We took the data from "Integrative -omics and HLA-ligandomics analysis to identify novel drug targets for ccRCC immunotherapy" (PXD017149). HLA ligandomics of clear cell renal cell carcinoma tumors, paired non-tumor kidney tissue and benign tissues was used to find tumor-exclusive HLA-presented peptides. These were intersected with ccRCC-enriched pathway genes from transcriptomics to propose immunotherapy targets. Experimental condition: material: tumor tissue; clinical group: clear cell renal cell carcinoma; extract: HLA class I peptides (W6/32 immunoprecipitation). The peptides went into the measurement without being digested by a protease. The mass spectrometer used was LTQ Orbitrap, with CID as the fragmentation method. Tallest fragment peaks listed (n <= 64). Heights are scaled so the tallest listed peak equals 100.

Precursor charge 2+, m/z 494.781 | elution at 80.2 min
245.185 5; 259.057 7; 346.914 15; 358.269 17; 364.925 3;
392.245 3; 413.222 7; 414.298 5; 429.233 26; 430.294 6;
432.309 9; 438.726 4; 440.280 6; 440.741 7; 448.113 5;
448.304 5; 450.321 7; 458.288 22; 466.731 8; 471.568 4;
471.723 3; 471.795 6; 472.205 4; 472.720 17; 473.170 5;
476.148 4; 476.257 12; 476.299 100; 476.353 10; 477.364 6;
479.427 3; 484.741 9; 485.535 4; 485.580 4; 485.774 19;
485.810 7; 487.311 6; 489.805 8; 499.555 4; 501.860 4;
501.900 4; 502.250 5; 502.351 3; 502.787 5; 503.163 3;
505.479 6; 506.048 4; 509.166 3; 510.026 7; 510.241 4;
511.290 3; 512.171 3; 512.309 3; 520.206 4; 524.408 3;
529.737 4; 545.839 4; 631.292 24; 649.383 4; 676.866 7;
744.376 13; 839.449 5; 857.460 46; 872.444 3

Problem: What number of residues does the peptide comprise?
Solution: Number of residues: 9.

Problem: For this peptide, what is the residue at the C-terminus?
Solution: The residue is leucine or isoleucine (L/I).

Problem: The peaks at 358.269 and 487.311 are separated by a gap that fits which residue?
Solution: Between the peaks lies a gap of 129.042, matching glutamate (E), for which the residue mass is 129.043.

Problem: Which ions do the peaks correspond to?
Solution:
245.185 → y2
358.269 → y3
485.774 → prec-H2O++
487.311 → y4
502.250 → b5
631.292 → b6
744.376 → b7
839.449 → b8-H2O
857.460 → b8

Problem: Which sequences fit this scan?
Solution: VETATELLL - fairly high, 85%; ELTASELLL - very low, 15%
The fragments do not clearly separate these candidates.

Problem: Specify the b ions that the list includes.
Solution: b5, b6, b7 and b8.

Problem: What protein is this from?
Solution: Ubiquitin-conjugating enzyme E2 K (UBE2K, P61086), residues 190 to 198.